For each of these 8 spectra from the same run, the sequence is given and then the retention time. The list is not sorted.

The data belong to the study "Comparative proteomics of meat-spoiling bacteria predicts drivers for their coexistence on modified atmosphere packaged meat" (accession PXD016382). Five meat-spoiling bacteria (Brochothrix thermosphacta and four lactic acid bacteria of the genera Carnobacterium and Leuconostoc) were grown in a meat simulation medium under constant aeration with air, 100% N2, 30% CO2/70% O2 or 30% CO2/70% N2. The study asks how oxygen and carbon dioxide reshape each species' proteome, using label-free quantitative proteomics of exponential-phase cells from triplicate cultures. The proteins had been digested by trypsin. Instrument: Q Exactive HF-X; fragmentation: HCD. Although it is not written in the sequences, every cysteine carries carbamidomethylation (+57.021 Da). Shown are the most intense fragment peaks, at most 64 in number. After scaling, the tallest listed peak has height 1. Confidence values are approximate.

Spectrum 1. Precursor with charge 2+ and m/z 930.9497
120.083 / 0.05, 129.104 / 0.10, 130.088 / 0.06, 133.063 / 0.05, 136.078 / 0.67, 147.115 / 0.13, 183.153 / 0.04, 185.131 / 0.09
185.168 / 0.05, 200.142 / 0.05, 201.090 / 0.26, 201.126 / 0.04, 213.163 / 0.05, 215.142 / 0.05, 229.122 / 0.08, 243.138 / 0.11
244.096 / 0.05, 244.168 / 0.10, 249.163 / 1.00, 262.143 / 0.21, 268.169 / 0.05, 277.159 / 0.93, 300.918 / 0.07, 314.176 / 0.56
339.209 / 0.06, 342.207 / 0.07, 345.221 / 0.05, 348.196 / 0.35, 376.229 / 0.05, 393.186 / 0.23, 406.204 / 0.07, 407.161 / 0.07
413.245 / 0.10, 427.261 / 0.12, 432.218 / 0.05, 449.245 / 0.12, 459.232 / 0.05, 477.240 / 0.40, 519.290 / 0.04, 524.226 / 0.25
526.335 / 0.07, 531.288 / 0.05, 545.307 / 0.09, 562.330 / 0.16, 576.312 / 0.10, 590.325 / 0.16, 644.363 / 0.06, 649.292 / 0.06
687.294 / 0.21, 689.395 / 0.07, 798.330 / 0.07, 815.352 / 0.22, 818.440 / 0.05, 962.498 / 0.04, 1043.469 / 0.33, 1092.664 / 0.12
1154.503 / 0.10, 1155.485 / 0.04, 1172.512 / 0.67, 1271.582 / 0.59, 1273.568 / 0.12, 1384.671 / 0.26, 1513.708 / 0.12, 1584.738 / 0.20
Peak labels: y1-H2O = 129.104 | y1-NH3 = 130.088 | immonium Y = 136.078 | y1 = 147.115 | int LA = 185.131 | int LV-CO = 185.168 | int AE = 201.090 | int VE-CO = 201.126 | int LV = 213.163 | int EL-CO = 215.142 | int VE = 229.122 | int EL = 243.138 | int DQ = 244.096 | a2 = 249.163 | y2 = 262.143 | b2 = 277.159 | int LAE = 314.176 | int ELV = 342.207 | b3 = 348.196 | y3 = 393.186 | int DQY = 407.161 | int AELV = 413.245 | int LAEL = 427.261 | a4 = 449.245 | b4-H2O = 459.232 | b4 = 477.240 | y4 = 524.226 | a5 = 562.330 | b5 = 590.325 | y5 = 687.294 | b6 = 689.395 | y6-NH3 = 798.330 | y6 = 815.352 | b7 = 818.440 | y8 = 1043.469 | y9-H2O = 1154.503 | y9-NH3 = 1155.485 | y9 = 1172.512 | y10 = 1271.582 | y11 = 1384.671 | y12 = 1513.708 | y13 = 1584.738
Suggested sequence: YLAELVELDQYMMDK
Est. probability: 90%
tR = 63.1 min

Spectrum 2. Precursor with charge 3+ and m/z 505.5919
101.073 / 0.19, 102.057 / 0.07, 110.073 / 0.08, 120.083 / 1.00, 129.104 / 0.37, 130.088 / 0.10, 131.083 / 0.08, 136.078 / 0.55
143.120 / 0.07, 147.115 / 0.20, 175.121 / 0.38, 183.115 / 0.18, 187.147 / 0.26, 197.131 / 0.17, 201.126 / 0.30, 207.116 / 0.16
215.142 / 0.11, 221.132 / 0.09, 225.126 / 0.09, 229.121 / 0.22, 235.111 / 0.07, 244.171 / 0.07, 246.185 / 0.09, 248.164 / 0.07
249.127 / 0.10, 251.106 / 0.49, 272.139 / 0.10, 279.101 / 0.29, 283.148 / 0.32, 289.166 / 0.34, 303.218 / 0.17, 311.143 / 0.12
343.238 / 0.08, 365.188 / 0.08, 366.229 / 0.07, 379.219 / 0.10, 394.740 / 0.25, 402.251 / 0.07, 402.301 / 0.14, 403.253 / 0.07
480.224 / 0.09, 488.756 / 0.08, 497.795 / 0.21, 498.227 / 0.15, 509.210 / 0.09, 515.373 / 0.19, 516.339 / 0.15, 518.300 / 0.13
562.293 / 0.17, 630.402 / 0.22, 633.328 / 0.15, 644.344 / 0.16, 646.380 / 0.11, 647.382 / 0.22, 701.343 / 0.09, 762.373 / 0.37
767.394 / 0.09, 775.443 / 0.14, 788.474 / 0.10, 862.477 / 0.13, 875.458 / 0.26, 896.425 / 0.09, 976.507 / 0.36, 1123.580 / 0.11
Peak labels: immonium E = 102.057 | immonium F = 120.083 | y1-H2O = 129.104 | y1-NH3 = 130.088 | immonium Y = 136.078 | y1 = 147.115 | a2 = 201.126 | b2 = 229.121 | y8++ = 488.756 | y4 = 518.300 | y9++ = 562.293 | y5 = 633.328 | y11++ = 701.343 | y6 = 762.373 | y7 = 875.458 | y8 = 976.507 | y9 = 1123.580
Suggested sequence: IDYFTIEDNKEK
Est. probability: 99%
tR = 42.0 min

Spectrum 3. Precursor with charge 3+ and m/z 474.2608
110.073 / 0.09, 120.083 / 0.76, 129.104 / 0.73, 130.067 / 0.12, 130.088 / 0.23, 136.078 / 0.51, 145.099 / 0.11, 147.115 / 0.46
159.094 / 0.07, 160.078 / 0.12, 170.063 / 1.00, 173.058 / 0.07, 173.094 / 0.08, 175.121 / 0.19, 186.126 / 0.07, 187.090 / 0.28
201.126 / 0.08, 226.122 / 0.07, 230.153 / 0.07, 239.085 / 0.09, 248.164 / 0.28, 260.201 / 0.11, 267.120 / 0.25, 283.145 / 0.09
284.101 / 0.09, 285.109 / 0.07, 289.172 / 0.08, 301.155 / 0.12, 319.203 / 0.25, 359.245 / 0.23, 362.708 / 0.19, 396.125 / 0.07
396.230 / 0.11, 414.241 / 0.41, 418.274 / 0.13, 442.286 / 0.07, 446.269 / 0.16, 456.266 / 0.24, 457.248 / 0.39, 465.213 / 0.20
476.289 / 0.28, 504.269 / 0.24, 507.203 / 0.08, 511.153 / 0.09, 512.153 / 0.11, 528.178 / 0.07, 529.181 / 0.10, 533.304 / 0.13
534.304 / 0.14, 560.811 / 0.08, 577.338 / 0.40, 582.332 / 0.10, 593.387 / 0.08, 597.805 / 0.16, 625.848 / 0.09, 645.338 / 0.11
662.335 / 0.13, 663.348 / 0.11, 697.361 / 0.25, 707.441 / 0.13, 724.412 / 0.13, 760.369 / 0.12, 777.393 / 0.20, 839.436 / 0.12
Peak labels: immonium F = 120.083 | y1-H2O = 129.104 | y1-NH3 = 130.088 | y1 = 147.115 | b2 = 173.058 | b3-H2O = 283.145 | y5++ = 289.172 | b3 = 301.155 | y6++ = 362.708 | b4-H2O = 396.230 | b4 = 414.241 | y4 = 476.289 | y9++ = 504.269 | y10++ = 560.811 | y5 = 577.338 | b6 = 582.332 | b7 = 697.361 | y6 = 724.412 | y7 = 839.436
Suggested sequence: DGKLPADFTSNKK
Est. probability: 99%
tR = 31.1 min

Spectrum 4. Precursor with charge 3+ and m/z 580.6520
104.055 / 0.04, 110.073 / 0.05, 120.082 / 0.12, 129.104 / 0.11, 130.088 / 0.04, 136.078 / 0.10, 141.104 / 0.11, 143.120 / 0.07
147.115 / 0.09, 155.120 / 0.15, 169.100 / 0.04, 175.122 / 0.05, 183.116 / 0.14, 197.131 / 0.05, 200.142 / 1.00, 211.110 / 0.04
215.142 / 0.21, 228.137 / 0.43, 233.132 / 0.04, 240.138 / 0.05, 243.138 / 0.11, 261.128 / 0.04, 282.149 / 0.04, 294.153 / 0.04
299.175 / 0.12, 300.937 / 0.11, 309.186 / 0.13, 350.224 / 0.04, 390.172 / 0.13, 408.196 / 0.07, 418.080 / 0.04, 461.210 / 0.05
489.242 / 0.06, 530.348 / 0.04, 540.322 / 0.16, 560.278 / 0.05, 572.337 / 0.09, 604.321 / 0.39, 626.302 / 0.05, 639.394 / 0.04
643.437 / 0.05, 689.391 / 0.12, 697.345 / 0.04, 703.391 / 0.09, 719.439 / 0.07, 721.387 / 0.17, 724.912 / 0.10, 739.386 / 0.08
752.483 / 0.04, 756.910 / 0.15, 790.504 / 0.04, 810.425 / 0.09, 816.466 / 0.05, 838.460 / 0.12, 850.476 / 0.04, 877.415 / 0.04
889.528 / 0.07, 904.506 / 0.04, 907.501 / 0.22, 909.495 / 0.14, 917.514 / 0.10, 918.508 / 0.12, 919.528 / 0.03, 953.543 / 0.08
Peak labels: immonium M = 104.055 | immonium H = 110.073 | y1-H2O = 129.104 | y1-NH3 = 130.088 | immonium Y = 136.078 | int AP-CO = 141.104 | y1 = 147.115 | int AP = 169.100 | int VP = 197.131 | a2 = 200.142 | b2-NH3 = 211.110 | b2 = 228.137 | int PY-CO = 233.132 | int PY = 261.128 | b3-NH3 = 282.149 | y2 = 294.153 | b3 = 299.175 | int VHL = 350.224 | int PYE = 390.172 | y3 = 408.196 | int APYE = 461.210 | int PYEV = 489.242 | y5-CH4SO = 540.322 | y5 = 604.321 | int PYEVH = 626.302 | y6-CH4SO = 639.394 | y12-CH4SO++ = 689.391 | y6 = 703.391 | y12++ = 721.387 | y13-CH4SO++ = 724.912 | int PYEVHL = 739.386 | y13++ = 756.910 | y7 = 816.466 | y8 = 953.543
Suggested sequence: NIAPYEVHLVPVNM(ox)K
Est. probability: 99%
tR = 46.2 min

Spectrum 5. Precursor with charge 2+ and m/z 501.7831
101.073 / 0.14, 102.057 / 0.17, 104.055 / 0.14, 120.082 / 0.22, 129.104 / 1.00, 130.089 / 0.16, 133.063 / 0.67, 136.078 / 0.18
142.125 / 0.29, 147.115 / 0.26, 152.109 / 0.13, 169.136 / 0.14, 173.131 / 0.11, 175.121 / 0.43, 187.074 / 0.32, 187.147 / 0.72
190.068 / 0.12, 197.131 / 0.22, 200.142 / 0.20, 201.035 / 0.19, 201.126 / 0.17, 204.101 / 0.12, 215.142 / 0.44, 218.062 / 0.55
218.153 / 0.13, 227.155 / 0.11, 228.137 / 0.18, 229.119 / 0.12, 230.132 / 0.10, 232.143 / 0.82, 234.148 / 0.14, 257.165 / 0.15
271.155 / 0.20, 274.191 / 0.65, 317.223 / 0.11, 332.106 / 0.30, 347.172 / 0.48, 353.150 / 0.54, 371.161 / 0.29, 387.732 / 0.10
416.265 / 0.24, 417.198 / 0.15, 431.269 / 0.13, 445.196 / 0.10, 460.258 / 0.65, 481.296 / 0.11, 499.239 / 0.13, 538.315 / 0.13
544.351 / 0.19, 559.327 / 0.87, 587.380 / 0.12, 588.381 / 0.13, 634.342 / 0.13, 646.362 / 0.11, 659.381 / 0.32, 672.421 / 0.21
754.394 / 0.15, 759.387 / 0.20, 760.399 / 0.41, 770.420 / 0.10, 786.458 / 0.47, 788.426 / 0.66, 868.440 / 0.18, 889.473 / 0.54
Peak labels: immonium E = 102.057 | y1-H2O = 129.104 | y1-NH3 = 130.089 | y1 = 147.115 | a2 = 187.147 | b2-H2O = 197.131 | y2-H2O = 200.142 | y2-NH3 = 201.126 | b2 = 215.142 | y2 = 218.153 | y3 = 317.223 | y4 = 431.269 | y5 = 544.351 | y6 = 659.381 | y7-H2O = 770.420 | y7 = 788.426 | y8 = 889.473
Suggested sequence: LTEDLNVAK
Est. probability: 99%
tR = 35.7 min

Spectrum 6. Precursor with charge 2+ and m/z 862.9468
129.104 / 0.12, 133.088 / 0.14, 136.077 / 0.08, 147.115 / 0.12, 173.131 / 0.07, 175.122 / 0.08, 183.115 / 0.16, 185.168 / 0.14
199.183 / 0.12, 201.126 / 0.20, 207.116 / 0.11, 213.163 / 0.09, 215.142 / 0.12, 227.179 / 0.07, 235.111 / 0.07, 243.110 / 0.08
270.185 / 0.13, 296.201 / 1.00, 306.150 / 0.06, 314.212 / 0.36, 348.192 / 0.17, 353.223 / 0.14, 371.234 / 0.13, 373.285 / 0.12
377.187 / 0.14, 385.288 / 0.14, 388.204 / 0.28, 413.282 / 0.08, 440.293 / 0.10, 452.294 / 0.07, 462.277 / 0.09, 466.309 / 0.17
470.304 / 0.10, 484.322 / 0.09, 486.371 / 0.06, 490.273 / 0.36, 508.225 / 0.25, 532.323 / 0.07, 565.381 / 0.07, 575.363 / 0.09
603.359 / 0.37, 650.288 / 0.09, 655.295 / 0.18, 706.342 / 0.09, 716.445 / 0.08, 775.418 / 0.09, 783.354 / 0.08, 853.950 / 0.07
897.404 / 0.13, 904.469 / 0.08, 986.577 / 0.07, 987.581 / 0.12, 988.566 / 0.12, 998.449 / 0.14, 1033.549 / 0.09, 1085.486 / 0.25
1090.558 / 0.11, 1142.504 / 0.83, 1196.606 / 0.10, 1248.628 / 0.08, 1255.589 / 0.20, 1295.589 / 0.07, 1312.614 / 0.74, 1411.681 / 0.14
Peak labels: y1-H2O = 129.104 | y1 = 147.115 | a2 = 173.131 | b2-H2O = 183.115 | int LV-CO = 185.168 | b2 = 201.126 | int LV = 213.163 | int TL = 215.142 | int NQ = 243.110 | int LVG = 270.185 | b3-H2O = 296.201 | b3 = 314.212 | y3 = 348.192 | int TLVG = 371.234 | a4 = 385.288 | b4 = 413.282 | b5-H2O = 452.294 | b5 = 470.304 | y4 = 508.225 | b6-H2O = 565.381 | y5 = 655.295 | y13++ = 706.342 | y6 = 783.354 | precursor-H2O++ = 853.950 | y7 = 897.404 | y8 = 998.449 | y9 = 1085.486 | y10 = 1142.504 | y11 = 1255.589 | y12-NH3 = 1295.589 | y12 = 1312.614 | y13 = 1411.681
Suggested sequence: VTLVGLGSTNQFCSNK
Est. probability: 99%
tR = 49.0 min

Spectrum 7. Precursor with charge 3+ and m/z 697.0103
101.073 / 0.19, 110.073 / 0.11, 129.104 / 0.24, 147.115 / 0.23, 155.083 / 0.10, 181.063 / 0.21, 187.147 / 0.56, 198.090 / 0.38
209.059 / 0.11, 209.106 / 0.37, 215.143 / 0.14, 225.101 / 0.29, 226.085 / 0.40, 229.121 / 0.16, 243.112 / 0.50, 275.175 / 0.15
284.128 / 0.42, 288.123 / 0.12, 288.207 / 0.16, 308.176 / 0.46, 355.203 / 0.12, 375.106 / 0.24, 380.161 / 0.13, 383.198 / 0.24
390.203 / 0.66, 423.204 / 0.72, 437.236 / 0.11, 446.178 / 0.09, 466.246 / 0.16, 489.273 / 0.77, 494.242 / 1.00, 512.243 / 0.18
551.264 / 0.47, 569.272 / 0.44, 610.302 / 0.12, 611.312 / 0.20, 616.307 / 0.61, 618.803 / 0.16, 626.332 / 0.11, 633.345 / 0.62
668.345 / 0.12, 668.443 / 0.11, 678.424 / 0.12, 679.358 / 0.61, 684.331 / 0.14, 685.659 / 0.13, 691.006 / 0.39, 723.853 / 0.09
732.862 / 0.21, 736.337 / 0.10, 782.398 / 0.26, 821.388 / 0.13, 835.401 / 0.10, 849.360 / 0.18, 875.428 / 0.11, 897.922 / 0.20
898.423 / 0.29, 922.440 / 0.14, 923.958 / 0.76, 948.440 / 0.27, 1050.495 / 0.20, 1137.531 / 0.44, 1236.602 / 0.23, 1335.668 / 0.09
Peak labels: a1 = 101.073 | immonium H = 110.073 | y1-H2O = 129.104 | y1 = 147.115 | b2-H2O = 225.101 | b2-NH3 = 226.085 | b2 = 243.112 | int PGE = 284.128 | b4-NH3 = 380.161 | int PGEV = 383.198 | int PGEVE = 512.243 | y11++ = 569.272 | int PGEVEV = 611.312 | y18+++ = 616.307 | y12++ = 618.803 | y13++ = 668.345 | y6 = 684.331 | precursor-H2O+++ = 691.006 | y14-H2O++ = 723.853 | y14++ = 732.862 | b7-H2O = 736.337 | y15++ = 782.398 | y7 = 821.388 | b8-H2O = 835.401 | y17++ = 875.428 | b18++ = 898.423 | y8 = 922.440 | y18++ = 923.958 | y10 = 1050.495 | y11 = 1137.531 | y12 = 1236.602 | y13 = 1335.668
Suggested sequence: QNPGEVEVVSGATHSSESFK
Est. probability: 99%
tR = 38.2 min

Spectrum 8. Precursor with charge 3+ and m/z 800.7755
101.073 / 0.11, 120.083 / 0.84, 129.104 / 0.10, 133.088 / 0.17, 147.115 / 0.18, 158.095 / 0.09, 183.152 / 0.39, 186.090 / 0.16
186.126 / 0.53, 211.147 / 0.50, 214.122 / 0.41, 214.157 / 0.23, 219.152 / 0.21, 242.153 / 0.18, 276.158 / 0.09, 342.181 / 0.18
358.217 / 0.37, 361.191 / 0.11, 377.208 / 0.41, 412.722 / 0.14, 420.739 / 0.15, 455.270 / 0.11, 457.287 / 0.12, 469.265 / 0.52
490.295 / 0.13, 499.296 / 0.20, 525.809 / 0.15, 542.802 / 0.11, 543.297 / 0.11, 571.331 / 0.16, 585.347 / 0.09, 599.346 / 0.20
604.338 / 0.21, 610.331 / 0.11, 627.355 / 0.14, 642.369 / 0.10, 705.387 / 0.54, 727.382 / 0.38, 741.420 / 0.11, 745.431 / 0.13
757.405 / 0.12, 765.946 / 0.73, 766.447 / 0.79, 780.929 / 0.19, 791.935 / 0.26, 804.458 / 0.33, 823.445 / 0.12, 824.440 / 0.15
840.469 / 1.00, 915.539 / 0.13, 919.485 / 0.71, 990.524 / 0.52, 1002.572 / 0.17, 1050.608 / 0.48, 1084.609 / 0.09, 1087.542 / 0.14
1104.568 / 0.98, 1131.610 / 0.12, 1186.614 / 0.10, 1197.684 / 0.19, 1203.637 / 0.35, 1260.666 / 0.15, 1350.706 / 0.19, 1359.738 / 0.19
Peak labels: immonium Q = 101.073 | immonium F = 120.083 | y1-H2O = 129.104 | y1 = 147.115 | int NA-CO = 158.095 | int IP-CO = 183.152 | int NA = 186.090 | a2 = 186.126 | int IP = 211.147 | b2 = 214.122 | y2 = 276.158 | b3 = 342.181 | int PLF = 358.217 | int FVN = 361.191 | y3 = 377.208 | b7++ = 420.739 | int PLFV = 457.287 | b8++ = 469.265 | y4 = 490.295 | int KQEI = 499.296 | b9++ = 525.809 | int PLFVN = 571.331 | b10++ = 599.346 | y5 = 604.338 | int PLFVNA = 642.369 | y6 = 705.387 | b6 = 727.382 | b13++ = 741.420 | y14++ = 780.929 | y7 = 804.458 | b7-NH3 = 823.445 | b7 = 840.469 | y8 = 919.485 | y9 = 990.524 | b9 = 1050.608 | y10-NH3 = 1087.542 | y10 = 1104.568 | y11-NH3 = 1186.614 | b10 = 1197.684 | y11 = 1203.637 | y12 = 1350.706
Suggested sequence: NVQKQEIPLFVNADVTNITEK
Est. probability: 99%
Further peaks fit a co-eluting peptide: QIVEESGIDIASLAR [z=2] - b2 = 242.153 | y7 = 745.431 | y9 = 915.539 | y10 = 1002.572 | y11 = 1131.610 | y12 = 1260.666 | y13 = 1359.738
tR = 53.3 min